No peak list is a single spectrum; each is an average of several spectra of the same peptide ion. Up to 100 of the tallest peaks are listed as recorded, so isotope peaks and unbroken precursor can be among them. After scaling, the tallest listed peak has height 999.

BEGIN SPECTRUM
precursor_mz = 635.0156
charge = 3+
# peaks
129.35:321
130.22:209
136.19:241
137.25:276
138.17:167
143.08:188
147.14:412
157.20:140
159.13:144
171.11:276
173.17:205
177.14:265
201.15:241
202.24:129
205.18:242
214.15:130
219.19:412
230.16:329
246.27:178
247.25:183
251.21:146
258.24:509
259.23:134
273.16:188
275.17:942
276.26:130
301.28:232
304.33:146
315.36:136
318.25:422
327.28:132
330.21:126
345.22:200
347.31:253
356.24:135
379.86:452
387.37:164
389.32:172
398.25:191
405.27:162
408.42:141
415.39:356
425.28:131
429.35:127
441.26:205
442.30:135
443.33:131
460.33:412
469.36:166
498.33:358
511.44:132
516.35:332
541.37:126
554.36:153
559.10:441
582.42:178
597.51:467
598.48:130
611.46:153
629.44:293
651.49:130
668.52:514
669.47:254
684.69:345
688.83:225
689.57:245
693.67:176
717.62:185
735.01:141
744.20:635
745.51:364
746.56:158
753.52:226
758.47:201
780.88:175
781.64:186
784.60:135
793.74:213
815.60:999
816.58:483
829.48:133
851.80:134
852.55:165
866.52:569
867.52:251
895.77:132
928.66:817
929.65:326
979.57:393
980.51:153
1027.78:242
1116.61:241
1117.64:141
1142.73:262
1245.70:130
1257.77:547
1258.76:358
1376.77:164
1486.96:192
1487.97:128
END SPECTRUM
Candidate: IGFVTQDDVLFAHLTVK (confidence 99%)
Mods: none | Elemental formula: C89H139N21O25 | Calculated monoisotopic mass: 1902.0251 Da | Bonds covered: 16 of 16
Identified fragments: y1 147.14; y2 246.27; y3 347.31; y4 460.33; y5 597.51; y6 668.52; y7 815.60; y7 2+ 408.42; y8 928.66; y9 1027.78; y10 1142.73; y11 1257.77; y12 2+ 693.67; y13 1486.96; y13 2+ 744.20; y14 2+ 793.74; y16 2+ 895.77; b2 171.11; b3 318.25; b15 2+ 829.48; y6-NH3 651.49; a4 389.32; y5 iso1 598.48; y6 iso1 669.47; y7 iso1 816.58; y8 iso1 929.65; y11 iso1 1258.76; y13 iso1 1487.97

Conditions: The biological source of the sample is Zea mays. The peptide ions were fragmented by HCD. Fragment masses are of low resolution, good to about 0.5 m/z.